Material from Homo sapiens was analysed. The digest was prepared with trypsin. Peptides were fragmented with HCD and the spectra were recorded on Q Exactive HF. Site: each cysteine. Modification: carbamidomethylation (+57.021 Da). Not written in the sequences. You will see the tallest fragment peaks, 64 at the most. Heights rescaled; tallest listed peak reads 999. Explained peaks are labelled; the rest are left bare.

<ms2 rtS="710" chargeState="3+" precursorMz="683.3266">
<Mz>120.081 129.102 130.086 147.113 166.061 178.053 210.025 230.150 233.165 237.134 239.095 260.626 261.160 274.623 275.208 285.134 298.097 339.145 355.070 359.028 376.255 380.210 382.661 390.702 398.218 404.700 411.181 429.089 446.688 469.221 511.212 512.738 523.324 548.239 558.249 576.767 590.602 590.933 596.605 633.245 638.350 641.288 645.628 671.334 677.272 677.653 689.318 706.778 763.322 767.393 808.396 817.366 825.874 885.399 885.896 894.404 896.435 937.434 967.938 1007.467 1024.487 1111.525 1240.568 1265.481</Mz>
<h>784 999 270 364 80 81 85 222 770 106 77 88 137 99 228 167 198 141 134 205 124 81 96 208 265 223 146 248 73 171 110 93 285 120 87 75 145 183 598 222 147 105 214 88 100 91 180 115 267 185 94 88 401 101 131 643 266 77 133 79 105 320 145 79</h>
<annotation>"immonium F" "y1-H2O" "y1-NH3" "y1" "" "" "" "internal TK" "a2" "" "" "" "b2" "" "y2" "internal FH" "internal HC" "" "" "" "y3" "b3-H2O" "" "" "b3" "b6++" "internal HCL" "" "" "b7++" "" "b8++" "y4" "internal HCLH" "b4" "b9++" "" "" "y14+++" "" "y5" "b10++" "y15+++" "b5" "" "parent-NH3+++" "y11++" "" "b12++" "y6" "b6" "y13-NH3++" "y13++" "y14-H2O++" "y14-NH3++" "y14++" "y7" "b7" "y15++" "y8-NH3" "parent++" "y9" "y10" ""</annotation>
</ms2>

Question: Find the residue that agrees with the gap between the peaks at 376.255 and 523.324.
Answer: It works out to 147.069, which fits phenylalanine (F) (residue mass 147.068).

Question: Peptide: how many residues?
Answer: The peptide is 16 residues long.

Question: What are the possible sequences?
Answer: LFHCLHESQEEDFTKK
Est. probability: 99%